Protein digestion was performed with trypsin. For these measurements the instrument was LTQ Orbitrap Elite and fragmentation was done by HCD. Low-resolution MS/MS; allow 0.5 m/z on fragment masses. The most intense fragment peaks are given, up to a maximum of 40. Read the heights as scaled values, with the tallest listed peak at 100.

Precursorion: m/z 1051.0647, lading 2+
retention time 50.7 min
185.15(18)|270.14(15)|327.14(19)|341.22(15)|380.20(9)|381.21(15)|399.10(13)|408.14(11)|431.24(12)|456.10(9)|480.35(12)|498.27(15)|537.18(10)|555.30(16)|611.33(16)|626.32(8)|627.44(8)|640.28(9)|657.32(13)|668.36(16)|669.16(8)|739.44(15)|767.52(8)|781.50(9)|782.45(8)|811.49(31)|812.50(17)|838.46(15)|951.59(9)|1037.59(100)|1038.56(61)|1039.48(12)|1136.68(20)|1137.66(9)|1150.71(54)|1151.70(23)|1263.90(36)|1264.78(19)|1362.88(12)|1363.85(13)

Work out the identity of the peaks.
381.21 = y3, 480.35 = y4, 627.44 = y5, 811.49 = y7, 1037.59 = y9, 1150.71 = y10, 1263.90 = y11, 1362.88 = y12, 185.15 = b2, 341.22 = b4, 739.44 = b8, 838.46 = b9, 951.59 = b10, 812.50 = y7 isotope, 1038.56 = y9 isotope, 1151.70 = y10 isotope, 1264.78 = y11 isotope, 1363.85 = y12 isotope

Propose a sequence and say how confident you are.
ALVGPGDEVIIPEPSFVAYK (99%)

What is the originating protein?
Aminotransferase (Ccel_2208, B8I4P6, Ruminiclostridium cellulolyticum), residues 110 to 129.